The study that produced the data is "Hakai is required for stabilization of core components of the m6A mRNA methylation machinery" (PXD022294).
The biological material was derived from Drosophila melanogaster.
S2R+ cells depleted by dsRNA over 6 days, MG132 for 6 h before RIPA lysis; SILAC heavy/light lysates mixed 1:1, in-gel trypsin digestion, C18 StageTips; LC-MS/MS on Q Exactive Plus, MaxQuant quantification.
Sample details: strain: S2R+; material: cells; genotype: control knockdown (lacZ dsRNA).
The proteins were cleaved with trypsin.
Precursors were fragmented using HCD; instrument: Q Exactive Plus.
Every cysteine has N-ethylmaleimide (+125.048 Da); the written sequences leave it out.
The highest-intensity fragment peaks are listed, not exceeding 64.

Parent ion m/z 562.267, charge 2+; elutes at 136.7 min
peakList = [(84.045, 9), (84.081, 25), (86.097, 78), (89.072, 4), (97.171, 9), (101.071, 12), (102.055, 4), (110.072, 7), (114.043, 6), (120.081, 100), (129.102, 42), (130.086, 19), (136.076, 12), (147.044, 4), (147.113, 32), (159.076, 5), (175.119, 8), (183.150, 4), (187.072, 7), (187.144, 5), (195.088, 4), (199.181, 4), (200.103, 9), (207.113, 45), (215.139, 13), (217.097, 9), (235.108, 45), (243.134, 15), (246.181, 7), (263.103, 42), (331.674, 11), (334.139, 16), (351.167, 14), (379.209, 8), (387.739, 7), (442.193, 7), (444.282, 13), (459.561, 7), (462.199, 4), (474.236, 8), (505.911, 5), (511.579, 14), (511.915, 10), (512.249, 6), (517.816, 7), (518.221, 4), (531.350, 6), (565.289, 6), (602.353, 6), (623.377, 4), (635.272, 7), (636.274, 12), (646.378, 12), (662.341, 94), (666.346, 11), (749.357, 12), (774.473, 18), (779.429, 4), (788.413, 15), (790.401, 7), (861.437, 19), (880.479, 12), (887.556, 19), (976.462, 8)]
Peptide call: FDAQPWGFR, good, 90%
Molecular formula: C54H70N14O13 | Matched intensity: 39% | Cleavages seen: 7 of 8 | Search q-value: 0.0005 | Taxon: Drosophila melanogaster | Observed mass: 1122.519 Da | Stretches of unproven order: G7-F8
Labelled peaks: {"84.045": "imm. Q-17", "101.071": "imm. Q", "120.081": "imm. F", "175.119": "y1", "235.108": "a2", "263.103": "b2", "331.674": "y5^2", "334.139": "b3", "379.209": "y3", "462.199": "b4", "565.289": "y4", "662.341": "y5", "790.401": "y6", "861.437": "y7", "976.462": "y8"}